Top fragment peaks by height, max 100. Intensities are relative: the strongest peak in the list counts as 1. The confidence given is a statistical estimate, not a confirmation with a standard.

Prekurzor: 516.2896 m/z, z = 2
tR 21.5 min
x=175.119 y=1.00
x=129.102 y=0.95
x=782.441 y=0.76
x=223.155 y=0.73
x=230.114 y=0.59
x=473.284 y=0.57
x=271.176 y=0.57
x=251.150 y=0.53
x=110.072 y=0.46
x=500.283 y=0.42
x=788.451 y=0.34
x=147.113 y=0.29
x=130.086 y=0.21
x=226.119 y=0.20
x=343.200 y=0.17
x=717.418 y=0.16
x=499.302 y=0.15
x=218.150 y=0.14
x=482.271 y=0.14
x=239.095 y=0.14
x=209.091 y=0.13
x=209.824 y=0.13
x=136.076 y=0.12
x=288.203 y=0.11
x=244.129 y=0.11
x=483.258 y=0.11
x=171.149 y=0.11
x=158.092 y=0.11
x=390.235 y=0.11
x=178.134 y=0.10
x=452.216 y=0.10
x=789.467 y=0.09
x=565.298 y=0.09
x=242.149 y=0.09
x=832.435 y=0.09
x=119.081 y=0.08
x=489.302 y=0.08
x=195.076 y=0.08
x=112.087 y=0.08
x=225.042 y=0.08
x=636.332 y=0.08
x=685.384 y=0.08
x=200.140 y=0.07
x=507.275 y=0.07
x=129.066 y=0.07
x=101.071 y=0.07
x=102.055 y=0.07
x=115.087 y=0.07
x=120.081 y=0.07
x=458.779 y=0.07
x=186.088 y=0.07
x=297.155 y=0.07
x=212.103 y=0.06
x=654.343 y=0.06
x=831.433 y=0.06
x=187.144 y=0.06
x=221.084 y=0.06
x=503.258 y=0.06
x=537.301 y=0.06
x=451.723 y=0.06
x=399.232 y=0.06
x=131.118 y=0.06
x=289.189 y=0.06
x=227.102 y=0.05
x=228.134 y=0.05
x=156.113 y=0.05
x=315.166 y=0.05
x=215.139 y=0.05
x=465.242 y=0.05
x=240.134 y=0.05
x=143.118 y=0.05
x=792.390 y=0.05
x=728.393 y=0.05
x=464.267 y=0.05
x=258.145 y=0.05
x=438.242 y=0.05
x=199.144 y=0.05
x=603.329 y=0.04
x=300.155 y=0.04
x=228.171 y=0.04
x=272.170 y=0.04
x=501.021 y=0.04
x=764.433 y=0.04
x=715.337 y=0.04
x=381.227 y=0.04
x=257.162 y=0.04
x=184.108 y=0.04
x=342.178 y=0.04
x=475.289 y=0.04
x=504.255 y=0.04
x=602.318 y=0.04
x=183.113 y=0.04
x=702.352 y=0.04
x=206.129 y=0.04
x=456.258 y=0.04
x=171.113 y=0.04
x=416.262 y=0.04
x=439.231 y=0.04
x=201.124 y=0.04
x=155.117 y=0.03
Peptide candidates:
- DKADIVTAAK (99%)
Intensity explained: 26%
Backbone bonds with an ion: 8 of 9
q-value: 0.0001
Neutral mass: 1030.565 Da
Residues the ladder does not order: D4-I5
Fragment matches:
y1-18: 129.102
y1-17: 130.086
y1: 147.113
y2-18: 200.140
y2-17: 201.124
y2: 218.150
b2-18: 226.119
b2-17: 227.102
b2: 244.129
y3-18: 271.176
y3: 289.189
b3-18: 297.155
b3: 315.166
y4: 390.235
y9^2: 458.779
y5: 489.302
y7: 717.418
y8: 788.451

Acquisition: Enzymatic digestion was performed using trypsin. Recorded on Q Exactive HF.